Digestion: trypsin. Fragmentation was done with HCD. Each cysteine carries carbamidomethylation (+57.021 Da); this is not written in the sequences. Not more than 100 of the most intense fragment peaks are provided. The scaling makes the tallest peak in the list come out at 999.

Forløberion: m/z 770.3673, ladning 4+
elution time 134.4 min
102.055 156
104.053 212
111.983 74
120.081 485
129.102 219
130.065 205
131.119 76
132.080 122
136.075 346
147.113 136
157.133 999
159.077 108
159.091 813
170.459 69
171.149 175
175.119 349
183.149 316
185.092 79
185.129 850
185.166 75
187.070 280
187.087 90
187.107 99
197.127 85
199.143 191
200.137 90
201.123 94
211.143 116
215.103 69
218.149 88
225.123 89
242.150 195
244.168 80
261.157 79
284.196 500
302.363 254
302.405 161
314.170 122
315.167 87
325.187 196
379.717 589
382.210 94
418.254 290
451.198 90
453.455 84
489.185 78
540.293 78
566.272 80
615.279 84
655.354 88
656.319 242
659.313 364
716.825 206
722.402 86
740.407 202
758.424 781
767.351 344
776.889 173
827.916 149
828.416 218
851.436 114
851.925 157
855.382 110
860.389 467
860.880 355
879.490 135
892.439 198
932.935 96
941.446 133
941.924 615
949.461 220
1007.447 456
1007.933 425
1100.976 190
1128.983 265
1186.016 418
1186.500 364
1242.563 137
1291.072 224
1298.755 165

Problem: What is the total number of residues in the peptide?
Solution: A total of 25 residues.

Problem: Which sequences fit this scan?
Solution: AIVVDPLNGWMYWTDWEEDPKDSRR - confident

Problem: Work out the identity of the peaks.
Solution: 157.133 is a2 | 185.129 is b2 | 159.091 is Imm-W | 758.424 is y6 | 941.924 is y14 2+ | 379.717 is y6 2+ | 284.196 is b3 | 860.389 is y13 2+ | 1007.447 is y15 2+ | 1007.933 is y15 2+ M+1 | 1186.016 is y18 2+ | 1186.500 is y18 2+ M+1 | 659.313 is y10 2+ | 860.880 is y13 2+ M+1 | 175.119 is y1 | 136.075 is Imm-Y | 767.351 is y12 2+ | 183.149 is internal-PL-CO | 418.254 is y3 | 1128.983 is y17 2+ | 1291.072 is y20 2+ | 104.053 is Imm-M | 716.825 is y11 2+ | 740.407 is y6-H2O | 325.187 is internal-PLN | 199.143 is internal-VV | 171.149 is internal-VV-CO | 102.055 is Imm-E | 1242.563 is y19 2+ | 879.490 is b9 | 314.170 is internal-VVD | 211.143 is internal-PL | 187.107 is internal-VD-CO | 382.210 is internal-PLNG | 451.198 is internal-YWT | 566.272 is y9 2+ | 489.185 is internal-NGWM | 215.103 is internal-VD

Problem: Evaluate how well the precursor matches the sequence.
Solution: +1.9 ppm, based on a calculated m/z of 770.3658.

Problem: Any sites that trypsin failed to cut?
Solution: 2 altogether: after K21 and R24.